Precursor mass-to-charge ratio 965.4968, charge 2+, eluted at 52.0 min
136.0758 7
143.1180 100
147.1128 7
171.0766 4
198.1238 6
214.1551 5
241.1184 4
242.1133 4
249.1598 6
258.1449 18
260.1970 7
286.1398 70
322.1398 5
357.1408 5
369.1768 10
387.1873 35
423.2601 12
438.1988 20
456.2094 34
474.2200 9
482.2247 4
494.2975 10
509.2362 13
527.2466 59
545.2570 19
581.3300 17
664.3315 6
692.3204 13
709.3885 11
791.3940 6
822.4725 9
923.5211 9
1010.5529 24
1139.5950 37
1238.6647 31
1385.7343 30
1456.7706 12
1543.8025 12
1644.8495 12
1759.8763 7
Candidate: [+57.0215]-IDTSAFVESTLQSAYIK
Estimated confidence: 90%
Lower-ranked matches: none found
Calculated mass: 1928.9731 Da; Precursor error: +3.1 ppm; Intensity explained: 90%; Backbone bonds with an ion: 16 of 16; Protein match: Extracellular solute-binding protein family 1 (Cthe_1020, A3DE73); Position in protein: 134-150; Organism: Acetivibrio thermocellus; Order not fixed by the main ion series: none
Fragment ions:
136.0758 7 "Imm-Y"
143.1180 100 "a1"
147.1128 7 "y1"
171.0766 4 "n/a"
198.1238 6 "n/a"
214.1551 5 "n/a"
241.1184 4 "n/a"
242.1133 4 "n/a"
249.1598 6 "n/a"
258.1449 18 "a2"
260.1970 7 "y2"
286.1398 70 "b2"
322.1398 5 "int(SAY)"
357.1408 5 "n/a"
369.1768 10 "b3-H2O"
387.1873 35 "b3"
423.2601 12 "y3"
438.1988 20 "n/a"
456.2094 34 "b4-H2O"
474.2200 9 "b4"
482.2247 4 "n/a"
494.2975 10 "y4"
509.2362 13 "n/a"
527.2466 59 "b5-H2O"
545.2570 19 "b5"
581.3300 17 "y5"
664.3315 6 "a6"
692.3204 13 "b6"
709.3885 11 "y6"
791.3940 6 "b7"
822.4725 9 "y7"
923.5211 9 "y8"
1010.5529 24 "y9"
1139.5950 37 "y10"
1238.6647 31 "y11"
1385.7343 30 "y12"
1456.7706 12 "y13"
1543.8025 12 "y14"
1644.8495 12 "y15"
1759.8763 7 "y16"

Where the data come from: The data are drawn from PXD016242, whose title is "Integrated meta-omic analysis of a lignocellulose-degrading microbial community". Digestion of the proteins employed trypsin. Measured on Q Exactive (HCD).